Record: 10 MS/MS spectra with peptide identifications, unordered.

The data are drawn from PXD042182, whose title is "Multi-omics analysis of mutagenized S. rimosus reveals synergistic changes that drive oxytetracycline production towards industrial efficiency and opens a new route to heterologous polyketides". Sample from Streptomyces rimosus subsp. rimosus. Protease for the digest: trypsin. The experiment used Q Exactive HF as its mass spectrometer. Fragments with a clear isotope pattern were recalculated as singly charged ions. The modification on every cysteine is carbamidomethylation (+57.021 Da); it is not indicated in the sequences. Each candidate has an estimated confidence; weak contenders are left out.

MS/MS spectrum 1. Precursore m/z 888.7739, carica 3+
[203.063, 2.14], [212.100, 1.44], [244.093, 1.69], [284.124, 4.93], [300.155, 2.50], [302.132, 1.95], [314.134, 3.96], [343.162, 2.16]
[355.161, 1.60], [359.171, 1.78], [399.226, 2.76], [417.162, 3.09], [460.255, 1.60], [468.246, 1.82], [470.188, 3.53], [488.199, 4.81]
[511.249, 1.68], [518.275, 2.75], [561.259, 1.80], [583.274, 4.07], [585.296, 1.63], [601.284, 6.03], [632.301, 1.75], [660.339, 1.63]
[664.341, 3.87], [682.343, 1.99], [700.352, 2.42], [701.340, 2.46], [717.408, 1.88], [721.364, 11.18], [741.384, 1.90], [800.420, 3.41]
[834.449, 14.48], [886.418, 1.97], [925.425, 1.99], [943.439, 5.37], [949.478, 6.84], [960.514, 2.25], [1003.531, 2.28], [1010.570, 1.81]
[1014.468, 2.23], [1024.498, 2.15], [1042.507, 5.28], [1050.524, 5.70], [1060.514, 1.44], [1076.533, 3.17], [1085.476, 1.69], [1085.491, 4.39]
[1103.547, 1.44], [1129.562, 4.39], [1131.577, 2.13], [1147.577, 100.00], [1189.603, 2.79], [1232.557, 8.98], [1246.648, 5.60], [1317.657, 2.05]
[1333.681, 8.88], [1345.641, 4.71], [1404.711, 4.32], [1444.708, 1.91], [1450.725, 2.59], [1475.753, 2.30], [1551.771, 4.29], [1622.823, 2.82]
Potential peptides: {"DSVDALVDAGVFAASVPTDLGGFGVER": 0.99}
Explained intensity: 75% | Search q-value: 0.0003 | Protein: Acyl-CoA dehydrogenase YdbM (ydbM, A0ABY3ZDR6) | Protein positions: 48-74 | Neutral mass: 2663.300 Da | Residues the ladder does not order: D1-V3, D8-A9, G22-F23, G24-R27
Interpreted peaks: 1147.577 is y11; 834.449 is y8; 721.364 is y7; 1333.681 is y13; 949.478 is y9; 601.284 is b6; 1050.524 is y10; 1246.648 is y12; 943.439 is b10; 1042.507 is b11; 284.124 is b3-H2O; 488.199 is b5; 1129.562 is y11-H2O; 1404.711 is y14; 583.274 is b6-H2O; 314.134 is int PTD; 664.341 is y6; 470.188 is b5-H2O; 417.162 is b4; 1622.823 is y16; 399.226 is int VDAL; 300.155 is int DAL; 700.352 is b7; 1475.753 is y15; 343.162 is int VDAG; 1024.498 is b11-H2O; 925.425 is b10-H2O; 682.343 is b7-H2O; 886.418 is b9; 302.132 is b3; 244.093 is int DAG; 460.255 is y4

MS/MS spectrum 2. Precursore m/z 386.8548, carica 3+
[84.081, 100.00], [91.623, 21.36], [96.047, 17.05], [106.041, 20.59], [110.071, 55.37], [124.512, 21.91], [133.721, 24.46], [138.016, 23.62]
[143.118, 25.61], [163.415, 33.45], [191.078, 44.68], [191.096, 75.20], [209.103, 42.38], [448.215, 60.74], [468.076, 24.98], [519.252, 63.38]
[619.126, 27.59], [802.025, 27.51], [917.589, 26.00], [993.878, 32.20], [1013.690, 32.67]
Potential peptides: {"AHSAATTADSAR": 0.90}
Explained intensity: 37% | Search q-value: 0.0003 | Protein: SprT-like domain-containing protein (SRIMR7_11115, A0ABY3YZH4) | Protein positions: 135-146 | Neutral mass: 1157.543 Da | Residues the ladder does not order: A1-H2, S3-T7, D9-R12
Interpreted peaks: 191.096 is b2-H2O; 519.252 is y5; 448.215 is y4; 110.071 is imm. H; 209.103 is b2

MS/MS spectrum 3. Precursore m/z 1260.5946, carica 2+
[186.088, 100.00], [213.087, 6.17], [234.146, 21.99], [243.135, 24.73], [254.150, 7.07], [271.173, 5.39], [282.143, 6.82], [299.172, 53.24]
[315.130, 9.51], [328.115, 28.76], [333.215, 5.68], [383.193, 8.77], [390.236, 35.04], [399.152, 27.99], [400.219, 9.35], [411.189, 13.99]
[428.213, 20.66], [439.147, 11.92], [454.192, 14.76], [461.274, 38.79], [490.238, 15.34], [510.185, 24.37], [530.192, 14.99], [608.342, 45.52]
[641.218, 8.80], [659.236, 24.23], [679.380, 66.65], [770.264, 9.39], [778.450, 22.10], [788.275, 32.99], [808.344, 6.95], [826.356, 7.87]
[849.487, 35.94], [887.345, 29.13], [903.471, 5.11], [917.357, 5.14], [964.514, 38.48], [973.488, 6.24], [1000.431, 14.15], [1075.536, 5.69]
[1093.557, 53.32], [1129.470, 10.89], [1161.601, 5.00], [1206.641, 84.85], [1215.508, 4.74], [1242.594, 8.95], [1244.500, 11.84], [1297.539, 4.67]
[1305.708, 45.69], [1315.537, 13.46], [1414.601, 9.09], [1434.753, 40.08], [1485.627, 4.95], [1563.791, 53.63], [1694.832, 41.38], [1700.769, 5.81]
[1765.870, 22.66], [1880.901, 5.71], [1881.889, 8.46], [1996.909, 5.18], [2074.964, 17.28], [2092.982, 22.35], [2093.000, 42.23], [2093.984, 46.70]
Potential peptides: {"GQLEPDDAMEEVLEDAVAFAGVSK": 0.99}
Explained intensity: 77% | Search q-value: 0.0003 | Protein: NifU-like protein (nifU, A0ABY3ZAA2) | Protein positions: 94-117 | Neutral mass: 2519.175 Da | Residues the ladder does not order: G1-Q2, P5-D6, S23-K24
Interpreted peaks: 186.088 is b2; 1206.641 is y12; 679.380 is y7; 1563.791 is y15; 1093.557 is y11; 299.172 is b3; 2093.984 is y20 M+1; 1305.708 is y13; 608.342 is y6; 1694.832 is y16; 1434.753 is y14; 461.274 is y5; 964.514 is y10; 849.487 is y9; 390.236 is y4; 328.115 is int PDD; 399.152 is int PDDA; 243.135 is int LE; 659.236 is int PDDAME; 1765.870 is y17; 2092.982 is y20; 778.450 is y8; 234.146 is y2; 428.213 is b4; 2074.964 is y20-H2O; 530.192 is int PDDAM; 411.189 is b4-NH3; 400.219 is a4; 1881.889 is y18 M+1; 826.356 is b8; 808.344 is b8-H2O; 282.143 is b3-NH3; 213.087 is int PD; 1880.901 is y18; 1075.536 is y11-H2O; 333.215 is y3; 1297.539 is b12-NH3

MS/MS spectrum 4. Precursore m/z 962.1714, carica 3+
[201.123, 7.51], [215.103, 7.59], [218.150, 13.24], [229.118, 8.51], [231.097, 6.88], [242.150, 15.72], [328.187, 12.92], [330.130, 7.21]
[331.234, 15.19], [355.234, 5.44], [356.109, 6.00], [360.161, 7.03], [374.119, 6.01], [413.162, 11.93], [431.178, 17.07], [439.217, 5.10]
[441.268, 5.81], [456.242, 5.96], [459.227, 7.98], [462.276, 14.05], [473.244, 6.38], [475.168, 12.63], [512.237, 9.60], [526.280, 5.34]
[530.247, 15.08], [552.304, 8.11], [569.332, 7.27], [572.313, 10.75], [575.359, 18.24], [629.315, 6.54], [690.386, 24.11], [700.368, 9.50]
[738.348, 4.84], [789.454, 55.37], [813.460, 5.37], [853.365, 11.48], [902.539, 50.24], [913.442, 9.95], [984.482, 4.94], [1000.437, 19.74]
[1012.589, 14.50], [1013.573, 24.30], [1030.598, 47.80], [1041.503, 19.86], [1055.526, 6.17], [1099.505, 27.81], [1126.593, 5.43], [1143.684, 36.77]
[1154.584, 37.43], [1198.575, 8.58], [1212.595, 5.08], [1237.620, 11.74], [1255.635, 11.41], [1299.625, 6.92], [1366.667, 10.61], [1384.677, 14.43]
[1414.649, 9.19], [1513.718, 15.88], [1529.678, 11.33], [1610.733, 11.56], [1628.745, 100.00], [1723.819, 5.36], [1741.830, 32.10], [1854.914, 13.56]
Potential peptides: {"VDDTVVFHQLTEEDIIQIVDLMIAK": 0.99}
Explained intensity: 83% | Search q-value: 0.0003 | Protein: ATP-dependent Clp protease ATP-binding subunit ClpC1 (clpC4, A0ABY3Z1N9) | Protein positions: 710-734 | Neutral mass: 2883.492 Da | Residues the ladder does not order: V1-D2, F7-H8, A24-K25
Interpreted peaks: 1628.745 is b14; 789.454 is y7; 902.539 is y8; 1030.598 is y9; 1154.584 is b10; 1143.684 is y10; 1741.830 is b15; 1013.573 is y9-NH3; 690.386 is y6; 1041.503 is b9; 575.359 is y5; 431.178 is b4; 1513.718 is b13; 242.150 is int QL; 331.234 is y3; 530.247 is b5; 1012.589 is y9-H2O; 1384.677 is b12; 462.276 is y4; 1854.914 is b16; 218.150 is y2; 328.187 is int IVD; 475.168 is int TEED; 413.162 is b4-H2O; 1237.620 is b11-H2O; 1610.733 is b14-H2O; 1255.635 is b11; 1366.667 is b12-H2O; 913.442 is b8; 512.237 is b5-H2O; 229.118 is int DI; 459.227 is int VDLM; 215.103 is b2; 201.123 is y2-NH3; 330.130 is b3; 360.161 is int DLM; 231.097 is int TE; 629.315 is b6; 473.244 is int DLMI; 374.119 is int EED; 356.109 is int EED-H2O; 456.242 is int QIVD; 441.268 is int IVDL; 355.234 is int IIQ; 1126.593 is a10; 1723.819 is b15-H2O; 526.280 is int FHQL

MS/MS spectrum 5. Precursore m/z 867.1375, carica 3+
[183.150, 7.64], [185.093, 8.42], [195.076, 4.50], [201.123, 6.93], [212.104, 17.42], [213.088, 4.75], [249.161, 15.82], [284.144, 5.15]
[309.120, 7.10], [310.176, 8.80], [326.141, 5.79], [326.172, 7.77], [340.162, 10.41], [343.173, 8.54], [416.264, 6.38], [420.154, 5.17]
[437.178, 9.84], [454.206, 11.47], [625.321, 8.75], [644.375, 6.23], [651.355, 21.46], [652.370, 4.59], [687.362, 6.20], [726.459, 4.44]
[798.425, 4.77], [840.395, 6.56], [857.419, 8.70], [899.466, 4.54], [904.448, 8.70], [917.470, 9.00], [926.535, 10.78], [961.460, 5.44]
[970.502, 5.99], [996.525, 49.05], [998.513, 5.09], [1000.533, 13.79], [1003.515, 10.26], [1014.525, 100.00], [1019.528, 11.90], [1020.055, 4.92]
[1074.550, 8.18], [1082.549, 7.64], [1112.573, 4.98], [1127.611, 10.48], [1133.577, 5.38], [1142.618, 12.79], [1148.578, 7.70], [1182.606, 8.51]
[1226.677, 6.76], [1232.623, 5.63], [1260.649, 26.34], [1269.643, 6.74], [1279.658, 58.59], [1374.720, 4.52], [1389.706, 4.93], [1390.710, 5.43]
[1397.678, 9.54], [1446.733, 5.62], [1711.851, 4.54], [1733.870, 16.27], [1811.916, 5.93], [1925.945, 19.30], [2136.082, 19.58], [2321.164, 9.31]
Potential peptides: {"KTVLELGGSDPYIVLPSADLDAAVR": 0.90}
Explained intensity: 25% | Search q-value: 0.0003 | Protein: Succinate-semialdehyde dehydrogenase (NADP(+)) 1 (gabD1, A0ABY3YVQ3) | Protein positions: 230-254 | Neutral mass: 2598.391 Da | Residues the ladder does not order: K1-D10, P11-Y12, S17-D19, L20-D21, A22-R25
Interpreted peaks: 1014.525 is y10; 1260.649 is b12; 1000.533 is b10; 1127.611 is y11; 917.470 is y9; 1226.677 is y12; 416.264 is y4; 644.375 is y6; 899.466 is y9-H2O

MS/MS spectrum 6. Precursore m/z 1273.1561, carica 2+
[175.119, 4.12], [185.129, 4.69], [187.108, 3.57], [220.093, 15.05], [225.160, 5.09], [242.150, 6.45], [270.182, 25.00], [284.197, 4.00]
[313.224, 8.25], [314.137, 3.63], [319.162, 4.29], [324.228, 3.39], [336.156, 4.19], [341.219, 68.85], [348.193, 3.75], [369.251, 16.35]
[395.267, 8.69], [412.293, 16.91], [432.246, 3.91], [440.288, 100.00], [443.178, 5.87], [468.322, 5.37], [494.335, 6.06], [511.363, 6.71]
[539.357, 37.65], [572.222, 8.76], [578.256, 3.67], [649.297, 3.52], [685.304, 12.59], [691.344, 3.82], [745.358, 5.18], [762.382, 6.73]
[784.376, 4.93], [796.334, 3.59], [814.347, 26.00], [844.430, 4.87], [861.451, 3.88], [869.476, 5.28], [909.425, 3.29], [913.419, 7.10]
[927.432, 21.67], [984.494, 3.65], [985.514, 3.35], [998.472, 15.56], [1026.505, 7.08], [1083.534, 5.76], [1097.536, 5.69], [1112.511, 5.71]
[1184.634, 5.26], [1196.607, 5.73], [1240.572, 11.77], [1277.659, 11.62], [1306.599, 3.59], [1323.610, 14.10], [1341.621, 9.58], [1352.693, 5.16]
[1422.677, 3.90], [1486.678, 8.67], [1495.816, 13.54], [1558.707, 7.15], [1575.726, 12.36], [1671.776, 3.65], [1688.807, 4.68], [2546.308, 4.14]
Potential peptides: {"VAVAVVPTDEELEIANQTYALVSN": 0.90}
Explained intensity: 53% | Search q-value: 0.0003 | Protein: Acetate kinase (ackA, A0ABY3Z043) | Protein positions: 380-403 | Neutral mass: 2544.298 Da | Residues the ladder does not order: V1-V3, P7-E13, I14-A20, S23-N24
Interpreted peaks: 440.288 is b5; 341.219 is b4; 539.357 is b6; 270.182 is b3; 412.293 is a5; 369.251 is int VAVV; 220.093 is y2; 685.304 is int PTDEEL; 572.222 is int PTDEE; 313.224 is a4; 511.363 is a6; 242.150 is int AVA; 443.178 is int PTDE; 1352.693 is b13; 319.162 is y3; 336.156 is int TYA; 284.197 is int ALV; 432.246 is y4; 348.193 is int YAL; 314.137 is int PTD

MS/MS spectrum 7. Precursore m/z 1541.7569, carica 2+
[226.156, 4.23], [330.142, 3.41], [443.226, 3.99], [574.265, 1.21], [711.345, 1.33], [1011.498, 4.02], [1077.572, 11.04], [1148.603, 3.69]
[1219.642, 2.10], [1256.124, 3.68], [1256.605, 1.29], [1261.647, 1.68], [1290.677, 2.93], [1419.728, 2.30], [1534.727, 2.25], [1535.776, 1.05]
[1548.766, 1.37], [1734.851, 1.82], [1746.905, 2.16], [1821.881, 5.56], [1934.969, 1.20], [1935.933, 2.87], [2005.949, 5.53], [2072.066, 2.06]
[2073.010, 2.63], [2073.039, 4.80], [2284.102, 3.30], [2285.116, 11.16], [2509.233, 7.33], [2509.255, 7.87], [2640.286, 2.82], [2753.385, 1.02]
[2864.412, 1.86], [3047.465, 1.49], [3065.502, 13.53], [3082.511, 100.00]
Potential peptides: {"SNQLMPKPDHLSWEEAAAPGLVNSTAYR": 0.99}
Explained intensity: 74% | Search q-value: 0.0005 | Protein: Crotonyl-CoA reductase (ccr, A0ABY3YVC1) | Protein positions: 185-212 | Neutral mass: 3081.499 Da | Residues the ladder does not order: S1-Q3, P6-K7, P8-D9, P19-V22, N23-R28
Interpreted peaks: 3082.511 is parent; 1077.572 is y10; 2509.255 is y23; 1821.881 is y17; 2005.949 is b18; 1011.498 is b9; 443.226 is b4; 1148.603 is y11; 330.142 is b3; 2284.102 is y21; 1290.677 is y13; 2640.286 is y24; 1419.728 is y14; 1219.642 is y12; 2864.412 is y26-NH3; 1734.851 is y16; 1261.647 is b11; 1548.766 is y15; 711.345 is y6; 574.265 is b5; 1934.969 is y18; 2753.385 is y25

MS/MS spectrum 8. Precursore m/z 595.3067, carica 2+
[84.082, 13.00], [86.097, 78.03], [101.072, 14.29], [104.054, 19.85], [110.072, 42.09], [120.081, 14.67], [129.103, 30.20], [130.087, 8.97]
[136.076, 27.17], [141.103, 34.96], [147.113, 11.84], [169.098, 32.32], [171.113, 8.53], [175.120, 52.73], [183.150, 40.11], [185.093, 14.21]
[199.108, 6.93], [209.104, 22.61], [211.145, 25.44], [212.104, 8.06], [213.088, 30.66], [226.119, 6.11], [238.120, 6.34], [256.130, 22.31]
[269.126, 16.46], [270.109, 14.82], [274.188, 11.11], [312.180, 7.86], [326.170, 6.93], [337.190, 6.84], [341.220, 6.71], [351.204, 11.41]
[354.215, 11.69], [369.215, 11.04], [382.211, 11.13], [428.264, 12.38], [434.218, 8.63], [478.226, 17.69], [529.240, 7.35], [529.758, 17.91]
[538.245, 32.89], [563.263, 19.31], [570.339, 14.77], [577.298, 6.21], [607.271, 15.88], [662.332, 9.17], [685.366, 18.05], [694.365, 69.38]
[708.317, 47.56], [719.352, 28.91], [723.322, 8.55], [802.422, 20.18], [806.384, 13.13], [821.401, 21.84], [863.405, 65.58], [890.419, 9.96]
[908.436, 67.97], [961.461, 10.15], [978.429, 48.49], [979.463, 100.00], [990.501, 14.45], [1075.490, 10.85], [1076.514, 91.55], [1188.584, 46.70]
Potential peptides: {"LPASLTESTDR": 0.99}
Explained intensity: 47% | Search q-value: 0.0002 | Protein: Glutamine synthetase (glnA1, A0ABY3YU97) | Protein positions: 421-431 | Neutral mass: 1188.599 Da | Residues the ladder does not order: S8-D10
Interpreted peaks: 979.463 is y9; 1076.514 is y10; 86.097 is imm. L/I; 908.436 is y8; 175.120 is y1; 708.317 is y6; 183.150 is a2; 141.103 is int PA-CO; 169.098 is int PA; 211.145 is b2; 256.130 is int PAS; 821.401 is y7; 529.758 is y10-H2O++; 478.226 is y4; 607.271 is y5; 351.204 is b4-H2O; 369.215 is b4; 961.461 is y9-H2O; 890.419 is y8-H2O; 341.220 is a4; 238.120 is int PAS-H2O

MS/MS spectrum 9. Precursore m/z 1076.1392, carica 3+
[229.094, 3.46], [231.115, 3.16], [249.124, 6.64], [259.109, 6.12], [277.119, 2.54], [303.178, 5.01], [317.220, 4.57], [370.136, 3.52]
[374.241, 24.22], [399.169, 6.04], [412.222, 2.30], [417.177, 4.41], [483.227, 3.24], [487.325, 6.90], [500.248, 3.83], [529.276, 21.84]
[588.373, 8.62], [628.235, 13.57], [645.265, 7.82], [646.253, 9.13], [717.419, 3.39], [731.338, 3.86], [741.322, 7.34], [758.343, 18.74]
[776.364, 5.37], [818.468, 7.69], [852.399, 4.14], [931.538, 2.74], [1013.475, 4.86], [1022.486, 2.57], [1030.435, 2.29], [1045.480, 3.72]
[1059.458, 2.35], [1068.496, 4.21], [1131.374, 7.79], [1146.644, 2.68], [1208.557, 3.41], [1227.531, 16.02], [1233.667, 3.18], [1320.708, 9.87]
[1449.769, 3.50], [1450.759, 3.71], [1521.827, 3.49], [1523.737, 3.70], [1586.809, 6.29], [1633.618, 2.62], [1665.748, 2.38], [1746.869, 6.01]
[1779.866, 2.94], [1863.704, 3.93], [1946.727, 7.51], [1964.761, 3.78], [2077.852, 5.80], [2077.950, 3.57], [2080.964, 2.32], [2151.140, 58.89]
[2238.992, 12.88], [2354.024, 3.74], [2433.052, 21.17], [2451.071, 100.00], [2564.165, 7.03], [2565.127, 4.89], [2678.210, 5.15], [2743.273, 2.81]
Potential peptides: {"EFGTNNLPDCSNMCHESSGSALTETIGIGK": 0.99}
Explained intensity: 55% | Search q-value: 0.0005 | Protein: Formate dehydrogenase H (fdhF, A0ABY3Z8J0) | Protein positions: 181-210 | Neutral mass: 3225.396 Da | Residues the ladder does not order: E1-F2, G3-N5, C10-C14, G19-L22, I28-K30
Interpreted peaks: 2451.071 is y23; 374.241 is y4; 2433.052 is y23-H2O; 758.343 is b7-H2O; 2238.992 is y21; 1320.708 is y14; 646.253 is b6-NH3; 588.373 is y6; 645.265 is b6-H2O; 818.468 is y8; 2564.165 is y24; 487.325 is y5; 249.124 is a2; 1586.809 is y16; 259.109 is b2-H2O; 776.364 is b7; 2678.210 is y25; 317.220 is y3; 417.177 is b4-H2O; 2354.024 is y22; 1449.769 is y15; 229.094 is int NN; 717.419 is y7; 1233.667 is y13; 1146.644 is y12; 277.119 is b2

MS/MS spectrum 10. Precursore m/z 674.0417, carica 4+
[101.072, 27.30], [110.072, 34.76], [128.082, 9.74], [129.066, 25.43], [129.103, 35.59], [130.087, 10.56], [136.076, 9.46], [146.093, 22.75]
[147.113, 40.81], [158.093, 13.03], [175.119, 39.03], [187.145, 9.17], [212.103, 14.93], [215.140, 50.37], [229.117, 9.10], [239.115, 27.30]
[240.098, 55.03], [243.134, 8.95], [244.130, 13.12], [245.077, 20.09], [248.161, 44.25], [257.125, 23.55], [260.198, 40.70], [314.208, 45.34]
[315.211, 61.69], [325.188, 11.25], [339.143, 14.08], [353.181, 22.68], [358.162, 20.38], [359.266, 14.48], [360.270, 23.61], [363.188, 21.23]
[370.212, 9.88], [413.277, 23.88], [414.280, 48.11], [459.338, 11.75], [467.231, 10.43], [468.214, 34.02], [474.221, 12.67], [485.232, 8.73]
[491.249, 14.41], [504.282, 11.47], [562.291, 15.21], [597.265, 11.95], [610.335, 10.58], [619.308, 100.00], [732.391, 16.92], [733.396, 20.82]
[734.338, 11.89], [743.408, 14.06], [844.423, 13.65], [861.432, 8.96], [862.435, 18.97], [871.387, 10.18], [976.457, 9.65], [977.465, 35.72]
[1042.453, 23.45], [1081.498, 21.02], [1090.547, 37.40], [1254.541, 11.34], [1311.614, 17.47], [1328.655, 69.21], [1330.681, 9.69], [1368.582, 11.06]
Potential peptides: {"LEGDGHPYGNVADGGPDGNHDDTVER": 0.90}
Explained intensity: 25% | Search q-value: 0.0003 | Protein: Tricorn protease homolog (SRIMR7_24265, A0ABY3Z4S8) | Protein positions: 155-180 | Neutral mass: 2692.138 Da | Residues the ladder does not order: L1-E2, G3-D13, P16-D17, G18-N19, T23-E25
Interpreted peaks: 619.308 is y5; 215.140 is a2; 175.119 is y1; 110.072 is imm. H; 1042.453 is y9; 212.103 is int GGP; 244.130 is y4-NH3++; 158.093 is y1-NH3; 597.265 is b12-NH3++; 734.338 is y6; 504.282 is y4; 1254.541 is y11; 1368.582 is y13; 871.387 is y7; 136.076 is imm. Y; 243.134 is b2